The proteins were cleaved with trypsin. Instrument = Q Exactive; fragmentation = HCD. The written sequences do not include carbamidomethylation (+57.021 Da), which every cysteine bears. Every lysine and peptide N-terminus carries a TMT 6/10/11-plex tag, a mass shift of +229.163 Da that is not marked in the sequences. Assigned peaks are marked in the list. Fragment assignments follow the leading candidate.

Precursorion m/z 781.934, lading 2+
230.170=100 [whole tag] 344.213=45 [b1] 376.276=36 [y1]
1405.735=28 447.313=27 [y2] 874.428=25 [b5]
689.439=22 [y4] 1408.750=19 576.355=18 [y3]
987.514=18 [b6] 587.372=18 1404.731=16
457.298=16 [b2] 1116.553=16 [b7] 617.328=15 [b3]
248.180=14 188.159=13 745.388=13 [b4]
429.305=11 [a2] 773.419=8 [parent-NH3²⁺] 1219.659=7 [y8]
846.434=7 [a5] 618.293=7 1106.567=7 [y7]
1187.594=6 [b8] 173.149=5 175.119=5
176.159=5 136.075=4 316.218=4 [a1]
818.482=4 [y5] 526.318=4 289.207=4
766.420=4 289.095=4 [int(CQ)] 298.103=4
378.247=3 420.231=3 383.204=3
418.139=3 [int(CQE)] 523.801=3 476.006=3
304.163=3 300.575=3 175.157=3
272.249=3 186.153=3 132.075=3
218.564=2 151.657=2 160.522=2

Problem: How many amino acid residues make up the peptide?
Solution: Peptide length = 9 residues.

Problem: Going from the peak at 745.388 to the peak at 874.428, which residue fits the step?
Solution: The residue matching the gap of 129.040 is glutamate (E), residue mass 129.043.

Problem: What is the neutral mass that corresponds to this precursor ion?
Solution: 1561.853 Da, which is the difference m/z − 1.00728 multiplied by 2.

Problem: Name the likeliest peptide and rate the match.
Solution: NLCQELEAK
Conf.: secure